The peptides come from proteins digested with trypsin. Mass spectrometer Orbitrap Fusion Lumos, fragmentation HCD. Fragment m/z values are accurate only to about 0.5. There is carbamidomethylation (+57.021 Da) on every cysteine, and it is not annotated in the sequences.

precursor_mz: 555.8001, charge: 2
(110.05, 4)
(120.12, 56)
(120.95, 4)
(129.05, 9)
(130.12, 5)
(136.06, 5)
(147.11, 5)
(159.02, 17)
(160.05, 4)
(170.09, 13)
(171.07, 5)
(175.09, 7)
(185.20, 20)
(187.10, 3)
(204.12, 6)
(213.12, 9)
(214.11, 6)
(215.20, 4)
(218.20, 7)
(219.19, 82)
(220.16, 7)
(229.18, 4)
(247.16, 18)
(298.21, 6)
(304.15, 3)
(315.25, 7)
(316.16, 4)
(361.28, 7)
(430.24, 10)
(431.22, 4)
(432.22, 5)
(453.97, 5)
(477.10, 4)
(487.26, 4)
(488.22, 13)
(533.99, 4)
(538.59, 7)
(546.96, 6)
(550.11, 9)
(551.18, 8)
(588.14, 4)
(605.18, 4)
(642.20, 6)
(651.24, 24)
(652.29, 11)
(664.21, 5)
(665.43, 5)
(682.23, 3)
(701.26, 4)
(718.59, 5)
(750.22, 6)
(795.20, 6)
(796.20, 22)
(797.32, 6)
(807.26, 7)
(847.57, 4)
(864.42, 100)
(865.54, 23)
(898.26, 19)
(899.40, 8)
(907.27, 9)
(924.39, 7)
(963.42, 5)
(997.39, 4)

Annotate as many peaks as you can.
147.11  y1
488.22  y5
651.24  y6
807.26  y8
864.42  y9
963.42  y10
247.16  b2
304.15  b3
361.28  b4
129.05  y1-H2O
229.18  b2-H2O
605.18  b6-H2O
219.19  a2
136.06  imm Y
652.29  y6 iso1
865.54  y9 iso1

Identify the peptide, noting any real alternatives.
  FVGGVYGGNIK, confident

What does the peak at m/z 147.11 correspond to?
m/z 147.11: y1, the last residue (K), charge 1+.

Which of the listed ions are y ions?
y1, y5, y6, y8, y9 and y10.

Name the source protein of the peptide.
Pre-mRNA-splicing factor 38A (PRPF38A, Q8NAV1, Homo sapiens), residues 56 to 66.